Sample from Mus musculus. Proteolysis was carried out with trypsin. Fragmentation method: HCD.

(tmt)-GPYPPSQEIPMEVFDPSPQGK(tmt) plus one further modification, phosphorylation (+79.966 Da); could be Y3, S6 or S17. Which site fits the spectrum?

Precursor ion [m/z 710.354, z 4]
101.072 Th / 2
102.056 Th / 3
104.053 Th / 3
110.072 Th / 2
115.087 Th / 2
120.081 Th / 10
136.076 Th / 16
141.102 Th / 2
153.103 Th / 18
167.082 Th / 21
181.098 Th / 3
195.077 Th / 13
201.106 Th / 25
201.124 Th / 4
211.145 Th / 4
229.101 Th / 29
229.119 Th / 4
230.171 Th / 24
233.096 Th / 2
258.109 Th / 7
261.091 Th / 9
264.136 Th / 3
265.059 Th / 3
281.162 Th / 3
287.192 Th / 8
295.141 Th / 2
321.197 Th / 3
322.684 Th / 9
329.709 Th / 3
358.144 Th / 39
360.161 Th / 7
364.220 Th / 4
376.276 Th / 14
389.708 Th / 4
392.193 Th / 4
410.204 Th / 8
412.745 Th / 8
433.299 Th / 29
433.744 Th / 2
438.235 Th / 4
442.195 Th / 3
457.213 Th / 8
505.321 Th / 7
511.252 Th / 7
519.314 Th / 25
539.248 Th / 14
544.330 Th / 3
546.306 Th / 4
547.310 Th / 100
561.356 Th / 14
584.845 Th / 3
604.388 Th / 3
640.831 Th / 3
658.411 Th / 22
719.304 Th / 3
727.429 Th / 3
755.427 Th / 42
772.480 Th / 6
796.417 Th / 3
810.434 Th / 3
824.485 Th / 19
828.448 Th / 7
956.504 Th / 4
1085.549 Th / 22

b7 at 956.504 and b8 at 1085.549 can be matched with the modification on S17, but not with it on S6. The modification must be on S17, not on Y3, to fit b3 at 547.310, b7 at 956.504 and b8 at 1085.549. S17 is the site: (tmt)-GPYPPSQEIPMEVFDPS(ph)PQGK(tmt).

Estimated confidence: 99%
Peak annotations: 101.07 = imm Q, 102.06 = imm E, 104.05 = imm M, 120.08 = imm F, 136.08 = imm Y, 201.11 = internal PM-CO, 201.12 = internal EV-CO, 211.15 = internal IP, 229.10 = internal PM, 229.12 = internal EV, 230.17 = tag ion, 233.10 = internal ME-CO, 258.11 = internal QE, 261.09 = internal ME, 265.06 = internal PS(ph), 287.19 = b1, 321.20 = y4-NH3²⁺, 329.71 = y4²⁺, 358.14 = internal PME, 360.16 = internal MEV, 364.22 = y5-H3PO4²⁺, 376.28 = y1, 410.20 = internal PPSQ, 412.75 = y6-H3PO4²⁺, 433.30 = y2, 442.20 = internal PSQE, 457.21 = internal PMEV, 519.31 = a3, 539.25 = internal PPSQE, 544.33 = y3-NH3, 547.31 = b3, 561.36 = y3, 658.41 = y4, 719.30 = internal PMEVFD, 727.43 = y5-H3PO4, 810.43 = b6-H2O, 824.49 = y6-H3PO4, 828.45 = b6, 956.50 = b7, 1085.55 = b8